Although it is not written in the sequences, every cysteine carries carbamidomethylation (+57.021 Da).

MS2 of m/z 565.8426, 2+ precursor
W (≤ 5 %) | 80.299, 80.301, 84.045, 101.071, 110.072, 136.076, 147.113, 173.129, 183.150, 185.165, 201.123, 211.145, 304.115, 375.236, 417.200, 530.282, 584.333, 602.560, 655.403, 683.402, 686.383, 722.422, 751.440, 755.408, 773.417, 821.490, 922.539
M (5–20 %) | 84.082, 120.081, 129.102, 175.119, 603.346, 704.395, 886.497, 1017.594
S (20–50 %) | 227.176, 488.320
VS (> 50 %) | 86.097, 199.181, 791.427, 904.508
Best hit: ILISTDLLSR
Estimated confidence: confident
Lower-ranked matches: none
Modified residues: none
Bonds covered: 8 of 9
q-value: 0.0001
Source protein: RNA helicase (A0A3Q0KS67)
Protein's organism: Schistosoma mansoni
Measured neutral mass: 1129.671 Da
Residues whose order the peaks leave open: L8-S9
Ions assigned:
- 86.097: imm. L/I
- 904.508: y8
- 791.427: y7
- 199.181: a2
- 227.176: b2
- 488.320: y4
- 704.395: y6
- 1017.594: y9
- 175.119: y1
- 886.497: y8-H2O
- 603.346: y5
- 201.123: int(IS)
- 375.236: y3
- 173.129: int(IS-CO)
- 417.200: int(ISTD)
- 773.417: y7-H2O
- 304.115: int(STD)
- 686.383: y6-H2O

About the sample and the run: The material is from Schistosoma mansoni. The protein sample was treated with trypsin for digestion.